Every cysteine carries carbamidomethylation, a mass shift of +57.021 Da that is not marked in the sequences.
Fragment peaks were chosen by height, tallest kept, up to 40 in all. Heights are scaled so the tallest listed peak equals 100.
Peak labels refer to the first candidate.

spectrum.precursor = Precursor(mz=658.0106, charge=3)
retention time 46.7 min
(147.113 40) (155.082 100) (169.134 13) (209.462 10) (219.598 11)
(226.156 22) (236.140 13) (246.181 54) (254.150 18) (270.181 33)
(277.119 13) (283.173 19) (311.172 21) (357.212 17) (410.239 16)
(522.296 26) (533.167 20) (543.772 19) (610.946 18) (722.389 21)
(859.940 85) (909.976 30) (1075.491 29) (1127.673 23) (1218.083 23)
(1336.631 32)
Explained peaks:
| m/z | ion |
|---|---|
| 147.113 | y1 |
| 246.181 | y2 |
| 522.296 | y4 |
| 1075.491 | y9 |
| 1336.631 | y11 |
| 859.940 | y15^2 |
| 155.082 | b2 |
| 254.150 | b3 |
| 311.172 | b4 |
| 410.239 | b5 |
| 357.212 | y3-H2O |
| 236.140 | b3-H2O |
| 226.156 | a3 |
| 270.181 | int. GVI |
| 277.119 | int. FE |
Best hit: GPVGVILFNHSDVDFEVK (confidence 0.99)
Mods: none
Elemental formula: C91H138N22O27
Error: -0.1 ppm
Matched intensity: 72%
Bonds covered: 9 of 17
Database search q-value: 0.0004

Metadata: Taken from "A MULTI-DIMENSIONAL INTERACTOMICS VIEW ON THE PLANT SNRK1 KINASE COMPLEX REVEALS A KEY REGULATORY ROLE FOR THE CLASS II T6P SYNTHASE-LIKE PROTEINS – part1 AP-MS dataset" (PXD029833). Species of origin: Arabidopsis thaliana. Digestion was done with trypsin.